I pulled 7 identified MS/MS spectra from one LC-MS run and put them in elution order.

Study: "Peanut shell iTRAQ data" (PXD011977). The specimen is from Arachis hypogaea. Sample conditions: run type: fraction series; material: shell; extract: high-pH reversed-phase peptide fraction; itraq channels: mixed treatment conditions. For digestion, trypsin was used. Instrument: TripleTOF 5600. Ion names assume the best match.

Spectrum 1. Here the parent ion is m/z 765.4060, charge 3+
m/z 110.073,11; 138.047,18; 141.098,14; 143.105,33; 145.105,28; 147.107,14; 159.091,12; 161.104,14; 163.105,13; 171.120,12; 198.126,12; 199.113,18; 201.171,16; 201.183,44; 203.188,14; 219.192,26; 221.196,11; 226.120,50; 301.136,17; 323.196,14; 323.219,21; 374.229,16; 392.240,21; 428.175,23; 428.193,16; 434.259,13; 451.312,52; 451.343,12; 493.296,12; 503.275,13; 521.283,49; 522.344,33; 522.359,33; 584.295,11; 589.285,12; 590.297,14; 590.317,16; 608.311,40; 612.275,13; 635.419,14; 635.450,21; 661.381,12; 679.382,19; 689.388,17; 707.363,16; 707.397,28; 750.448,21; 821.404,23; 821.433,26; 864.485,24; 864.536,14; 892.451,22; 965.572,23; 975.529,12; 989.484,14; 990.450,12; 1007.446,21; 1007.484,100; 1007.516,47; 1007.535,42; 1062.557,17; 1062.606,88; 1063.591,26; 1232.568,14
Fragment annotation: b7 = 1007.484 | y7 = 1062.606 | y1 = 451.312 | b2 = 521.283 | b3 = 608.311 | y2 = 522.359 | b4 = 707.397 | b5 = 821.433 | internal PTND = 428.175 | y6 = 965.572 | b6 = 892.451 | b1 = 392.240 | y4 = 750.448 | y3 = 635.450 | b4-H2O = 689.388 | b3-H2O = 590.317 | b7-H2O = 989.484 | b2-H2O = 503.275 | b7-NH3 = 990.450 | a2 = 493.296
Candidate peptides: {"[iTRAQ8plex]-SESVNADPQPTNDLAK[iTRAQ8plex]": "99%"}

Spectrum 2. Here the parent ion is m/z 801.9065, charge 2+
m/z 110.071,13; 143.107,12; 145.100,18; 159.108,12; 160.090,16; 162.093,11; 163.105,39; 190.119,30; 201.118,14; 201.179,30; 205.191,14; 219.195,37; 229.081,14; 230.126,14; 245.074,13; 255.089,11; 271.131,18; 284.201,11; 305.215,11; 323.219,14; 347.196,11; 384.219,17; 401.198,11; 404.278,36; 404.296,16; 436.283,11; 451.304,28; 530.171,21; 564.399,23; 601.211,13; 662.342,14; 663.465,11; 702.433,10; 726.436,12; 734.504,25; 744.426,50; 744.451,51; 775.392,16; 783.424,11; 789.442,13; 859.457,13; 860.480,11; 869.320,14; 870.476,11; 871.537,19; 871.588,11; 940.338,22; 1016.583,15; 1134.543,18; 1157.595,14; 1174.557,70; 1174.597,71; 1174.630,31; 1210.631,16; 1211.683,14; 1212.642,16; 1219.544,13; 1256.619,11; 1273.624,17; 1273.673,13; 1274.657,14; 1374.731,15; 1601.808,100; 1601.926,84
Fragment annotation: y4 = 734.504 | y2 = 564.399 | b9 = 940.338 | b5 = 530.171 | y10 = 1374.731 | b2 = 229.081 | imm(H) = 110.071 | b6 = 601.211 | y3 = 663.465
Candidate peptides: {"[Acetyl]-ADEGDAMHAVLK[iTRAQ8plex]": "90%"}

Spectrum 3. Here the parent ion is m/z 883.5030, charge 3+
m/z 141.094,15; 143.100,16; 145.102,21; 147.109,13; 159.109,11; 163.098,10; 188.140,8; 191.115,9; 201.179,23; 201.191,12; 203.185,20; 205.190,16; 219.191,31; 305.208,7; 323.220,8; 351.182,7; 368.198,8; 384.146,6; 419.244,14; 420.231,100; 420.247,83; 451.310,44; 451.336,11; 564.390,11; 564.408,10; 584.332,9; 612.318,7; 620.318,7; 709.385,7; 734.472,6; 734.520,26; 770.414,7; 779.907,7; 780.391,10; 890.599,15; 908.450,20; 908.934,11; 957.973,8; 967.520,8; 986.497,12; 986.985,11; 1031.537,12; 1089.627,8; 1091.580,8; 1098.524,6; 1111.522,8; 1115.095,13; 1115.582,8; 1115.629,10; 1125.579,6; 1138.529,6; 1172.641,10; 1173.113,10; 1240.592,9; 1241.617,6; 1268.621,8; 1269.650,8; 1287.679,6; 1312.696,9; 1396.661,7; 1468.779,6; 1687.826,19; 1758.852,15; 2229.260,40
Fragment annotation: b1 = 420.247 | y1 = 451.310 | y19 = 2229.260 | y4 = 734.520 | b15(2+) = 908.450 | b13 = 1687.826 | b14 = 1758.852 | y6 = 890.599 | b6 = 1031.537 | b17(2+) = 986.497 | y2 = 564.408 | b9-NH3 = 1269.650 | b16(2+) = 957.973 | b4-NH3 = 770.414 | b12(2+) = 779.907
Candidate peptides: {"[iTRAQ8plex]-DPNRPFPTGQGSEAGVGLLK[iTRAQ8plex]": "99%"}

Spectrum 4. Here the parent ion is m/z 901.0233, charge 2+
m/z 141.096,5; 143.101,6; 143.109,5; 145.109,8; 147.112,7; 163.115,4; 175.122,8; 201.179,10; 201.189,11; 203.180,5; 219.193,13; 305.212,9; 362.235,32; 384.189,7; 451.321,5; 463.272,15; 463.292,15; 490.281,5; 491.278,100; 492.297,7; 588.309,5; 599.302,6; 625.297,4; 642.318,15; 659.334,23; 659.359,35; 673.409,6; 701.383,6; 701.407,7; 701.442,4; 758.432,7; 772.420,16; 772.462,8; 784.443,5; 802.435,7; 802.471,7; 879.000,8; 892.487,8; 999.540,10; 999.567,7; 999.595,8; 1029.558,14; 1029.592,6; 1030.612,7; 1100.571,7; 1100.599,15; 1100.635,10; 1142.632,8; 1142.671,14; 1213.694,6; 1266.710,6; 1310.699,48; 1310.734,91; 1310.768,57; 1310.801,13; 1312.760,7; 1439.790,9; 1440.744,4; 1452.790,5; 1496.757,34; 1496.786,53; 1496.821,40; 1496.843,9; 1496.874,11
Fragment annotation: b2 = 491.278 | y12 = 1310.734 | y6 = 659.359 | b1 = 362.235 | y7 = 772.420 | y6-NH3 = 642.318 | y10 = 1100.599 | b8 = 1142.671 | intact tag = 305.212 | y13 = 1439.790 | precursor-NH3(2+) = 892.487 | b5 = 802.471 | b4 = 701.407 | y9 = 999.567 | internal PGTQ = 384.189 | y11 = 1213.694 | b7 = 1029.592 | b5-H2O = 784.443
Candidate peptides: {"[iTRAQ8plex]-GEPLTVQLPGTQTR": "99%"}

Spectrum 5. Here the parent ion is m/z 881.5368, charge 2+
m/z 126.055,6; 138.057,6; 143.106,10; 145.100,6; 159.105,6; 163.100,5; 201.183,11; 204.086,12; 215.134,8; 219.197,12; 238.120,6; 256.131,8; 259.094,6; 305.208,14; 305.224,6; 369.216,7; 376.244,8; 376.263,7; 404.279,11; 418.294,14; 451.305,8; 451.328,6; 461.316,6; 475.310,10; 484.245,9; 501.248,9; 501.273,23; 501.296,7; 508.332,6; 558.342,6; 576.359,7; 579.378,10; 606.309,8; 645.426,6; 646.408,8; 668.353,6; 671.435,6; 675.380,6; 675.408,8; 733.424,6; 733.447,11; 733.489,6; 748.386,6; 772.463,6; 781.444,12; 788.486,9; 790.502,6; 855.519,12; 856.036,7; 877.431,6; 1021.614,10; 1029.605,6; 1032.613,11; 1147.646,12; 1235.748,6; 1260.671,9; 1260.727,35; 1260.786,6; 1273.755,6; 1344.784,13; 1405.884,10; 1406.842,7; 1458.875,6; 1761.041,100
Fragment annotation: b1 = 418.294 | y10 = 1344.784 | y4 = 733.447 | b5 = 788.486 | b4 = 675.408 | b7 = 1029.605 | y9 = 1273.755
Candidate peptides: {"[iTRAQ8plex]-IAGEIQLPANK[iTRAQ8plex]": "90%"}

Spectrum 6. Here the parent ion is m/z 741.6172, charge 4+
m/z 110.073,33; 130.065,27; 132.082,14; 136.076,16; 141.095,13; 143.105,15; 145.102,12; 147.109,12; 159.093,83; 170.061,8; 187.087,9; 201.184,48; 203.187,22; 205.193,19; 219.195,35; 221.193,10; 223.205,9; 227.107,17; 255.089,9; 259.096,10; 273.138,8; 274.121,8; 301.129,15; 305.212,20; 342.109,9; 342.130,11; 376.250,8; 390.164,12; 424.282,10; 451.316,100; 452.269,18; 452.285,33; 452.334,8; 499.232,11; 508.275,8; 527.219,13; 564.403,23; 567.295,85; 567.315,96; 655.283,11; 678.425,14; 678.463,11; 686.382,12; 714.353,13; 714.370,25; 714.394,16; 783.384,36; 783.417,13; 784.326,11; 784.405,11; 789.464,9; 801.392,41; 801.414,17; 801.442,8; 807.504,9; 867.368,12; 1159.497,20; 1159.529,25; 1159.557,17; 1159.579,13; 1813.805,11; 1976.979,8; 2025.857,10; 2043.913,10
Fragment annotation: y1 = 451.316 | b2 = 567.315 | imm(W) = 159.093 | b4-H2O = 783.384 | imm(H) = 110.073 | b1 = 452.285 | b7 = 1159.529 | b3 = 714.370 | y2 = 564.403 | intact tag = 305.212 | y5-NH3(2+) = 452.269 | b4 = 801.414 | imm(Y) = 136.076 | internal YH = 301.129 | a3 = 686.382 | internal PEY = 390.164 | internal PEYHQE = 784.326 | b12 = 1813.805 | internal DPE = 342.130 | internal PEYHQ = 655.283 | b14-H2O = 2025.857 | b14 = 2043.913 | a1 = 424.282 | y4-H2O = 789.464 | y14 = 1976.979
Candidate peptides: {"[iTRAQ8plex]-FDFSWGDPEYHQETLENLK[iTRAQ8plex]": "99%"}

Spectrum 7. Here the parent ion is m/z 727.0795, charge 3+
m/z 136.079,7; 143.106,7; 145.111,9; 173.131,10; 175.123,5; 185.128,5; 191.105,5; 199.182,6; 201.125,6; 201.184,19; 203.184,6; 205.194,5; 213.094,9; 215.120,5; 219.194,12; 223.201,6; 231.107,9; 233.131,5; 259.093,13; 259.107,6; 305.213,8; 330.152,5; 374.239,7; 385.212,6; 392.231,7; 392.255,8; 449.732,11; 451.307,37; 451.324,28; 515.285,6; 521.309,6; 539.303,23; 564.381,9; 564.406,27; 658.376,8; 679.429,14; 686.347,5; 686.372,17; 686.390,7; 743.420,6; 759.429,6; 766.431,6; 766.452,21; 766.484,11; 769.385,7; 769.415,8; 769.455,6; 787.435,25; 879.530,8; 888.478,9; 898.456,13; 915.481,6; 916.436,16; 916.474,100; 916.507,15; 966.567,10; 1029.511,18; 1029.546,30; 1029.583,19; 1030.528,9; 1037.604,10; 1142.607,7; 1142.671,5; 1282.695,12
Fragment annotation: b5 = 916.474 | b6 = 1029.546 | y1 = 451.324 | y2 = 564.406 | b4 = 787.435 | b2 = 539.303 | y4 = 766.452 | y3 = 679.429 | b5-H2O = 898.456 | b9-H2O = 1282.695 | y7 = 1037.604 | y6 = 966.567 | a5 = 888.478 | intact tag = 305.213 | a3 = 658.376 | y5 = 879.530 | b4-H2O = 769.415 | b3 = 686.390 | a4 = 759.429 | b2-H2O = 521.309 | internal IA = 185.128
Candidate peptides: {"[iTRAQ8plex]-SFFTEIIASISDIK[iTRAQ8plex]": "99%"}